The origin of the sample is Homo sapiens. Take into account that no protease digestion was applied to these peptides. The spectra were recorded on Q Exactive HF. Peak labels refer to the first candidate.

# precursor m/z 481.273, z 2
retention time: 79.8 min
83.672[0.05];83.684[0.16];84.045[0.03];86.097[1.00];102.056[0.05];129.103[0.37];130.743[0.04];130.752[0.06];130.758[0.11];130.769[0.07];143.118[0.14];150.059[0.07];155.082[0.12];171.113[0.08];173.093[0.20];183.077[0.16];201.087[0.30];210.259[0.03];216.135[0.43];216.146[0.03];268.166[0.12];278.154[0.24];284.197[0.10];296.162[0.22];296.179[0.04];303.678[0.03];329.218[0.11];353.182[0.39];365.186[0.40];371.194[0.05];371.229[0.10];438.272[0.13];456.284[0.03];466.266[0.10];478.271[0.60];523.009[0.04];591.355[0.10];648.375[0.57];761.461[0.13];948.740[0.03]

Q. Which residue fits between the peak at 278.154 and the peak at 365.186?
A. The interval measures 87.032 and matches serine (S), residue mass 87.032.

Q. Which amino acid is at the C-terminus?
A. Methionine [M].

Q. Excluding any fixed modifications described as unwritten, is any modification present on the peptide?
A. No, there is none to report.

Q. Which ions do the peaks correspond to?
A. y1+ +M at 150.059 | y2+ +K at 278.154 | y3+ +S at 365.186 | y4+ +I at 478.271 | y5+ +I at 591.355 | y5++ at 296.179 | y6+ +G at 648.375 | y7+ +I at 761.461 | b2+ +EA at 201.087 | b4+ +IG at 371.194 | b2-H2O+ at 183.077 | b3-H2O+ at 296.162 | b4-H2O+ at 353.182 | b5-H2O+ at 466.266 | a1+ at 102.056 | a2+ at 173.093 | int(IG-CO) at 143.118 | int(IG) at 171.113 | int(SK) at 216.135 | int(IGI) at 284.197 | int(ISK) at 329.218 | int(GIIS) at 371.229 | E-H2O immonium at 84.045 | L/I immonium at 86.097

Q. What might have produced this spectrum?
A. EAIGIISKM [0.99]

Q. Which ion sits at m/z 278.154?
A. That peak, m/z 278.154, is y2+: the last 2 residues (KM), charge 1+.

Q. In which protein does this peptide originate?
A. Condensin complex subunit 1 (NCAPD2, Q15021), residues 636 to 644.

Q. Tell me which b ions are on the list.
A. b2 and b4.